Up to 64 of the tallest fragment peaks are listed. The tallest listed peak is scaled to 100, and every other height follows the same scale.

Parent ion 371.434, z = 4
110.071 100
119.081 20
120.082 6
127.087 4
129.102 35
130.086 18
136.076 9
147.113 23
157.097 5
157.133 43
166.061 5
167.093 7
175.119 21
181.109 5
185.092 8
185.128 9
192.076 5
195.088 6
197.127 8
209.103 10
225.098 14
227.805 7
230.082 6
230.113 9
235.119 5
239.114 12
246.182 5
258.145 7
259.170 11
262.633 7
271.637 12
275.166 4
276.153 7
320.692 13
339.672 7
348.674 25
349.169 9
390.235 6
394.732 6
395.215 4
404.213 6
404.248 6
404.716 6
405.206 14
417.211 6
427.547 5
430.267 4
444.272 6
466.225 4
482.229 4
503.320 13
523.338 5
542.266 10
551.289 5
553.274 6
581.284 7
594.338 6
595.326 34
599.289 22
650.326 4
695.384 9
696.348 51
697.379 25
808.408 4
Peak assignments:
m/z 175.12: y1
m/z 405.21: y3
m/z 542.27: y4
m/z 271.64: y4²⁺
m/z 599.29: y5
m/z 696.35: y6
m/z 348.67: y6²⁺
m/z 581.28: y11²⁺
m/z 185.09: b2
m/z 650.33: b7
m/z 262.63: y4-H2O²⁺
m/z 339.67: y6-H2O²⁺
m/z 157.10: a2
m/z 258.15: internal SGI
m/z 110.07: imm(H)
Proposed sequence: PSHSGIAHPGHTER
How sure: very strong, 99%
Not ruled out: none close
Modifications: none | Molecular formula: C62H95N23O20 | Explained intensity: 38% | Bond coverage: 8 of 13 | Termini: one end was not made by the enzyme

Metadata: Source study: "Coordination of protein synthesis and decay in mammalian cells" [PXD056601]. The sample analysed here came from Mus musculus. FASP digestion (TCEP reduction, iodoacetamide alkylation, trypsin/LysC), C18 StageTip desalting; nanoLC on 50 cm C18 column, 150 min gradient, Orbitrap Exploris 480, data-dependent HCD acquisition, label-free quantification. Proteolysis was carried out with trypsin. These are HCD spectra acquired on Orbitrap Exploris 480.